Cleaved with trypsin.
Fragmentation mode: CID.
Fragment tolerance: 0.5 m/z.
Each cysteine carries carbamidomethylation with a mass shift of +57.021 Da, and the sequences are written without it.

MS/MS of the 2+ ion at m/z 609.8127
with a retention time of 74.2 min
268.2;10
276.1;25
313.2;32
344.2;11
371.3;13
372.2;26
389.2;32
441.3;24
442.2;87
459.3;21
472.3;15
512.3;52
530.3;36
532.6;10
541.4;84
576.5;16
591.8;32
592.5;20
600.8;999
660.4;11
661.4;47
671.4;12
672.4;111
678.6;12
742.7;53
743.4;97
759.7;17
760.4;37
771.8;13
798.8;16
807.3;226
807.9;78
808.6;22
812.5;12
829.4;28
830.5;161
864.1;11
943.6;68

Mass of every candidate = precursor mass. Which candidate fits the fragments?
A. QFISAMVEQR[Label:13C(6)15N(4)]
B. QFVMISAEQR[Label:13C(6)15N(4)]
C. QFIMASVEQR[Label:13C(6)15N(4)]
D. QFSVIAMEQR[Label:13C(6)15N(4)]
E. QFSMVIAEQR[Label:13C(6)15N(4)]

Selected: A, QFISAMVEQR[Label:13C(6)15N(4)]. Series b and y, matched ions: 12 for A, 5 for B, 10 for C, 5 for D and 5 for E.

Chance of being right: 99%
Assignments:
y2	313.2
y3	442.2
y4	541.4
y5	672.4
y6	743.4
y7	830.5
y8	943.6
b2	276.1
b3	389.2
b3-H2O	371.3
b3-NH3	372.2
b4-NH3	459.3
b5-NH3	530.3
b6-NH3	661.4
b7-NH3	760.4
prec-H2O++	600.8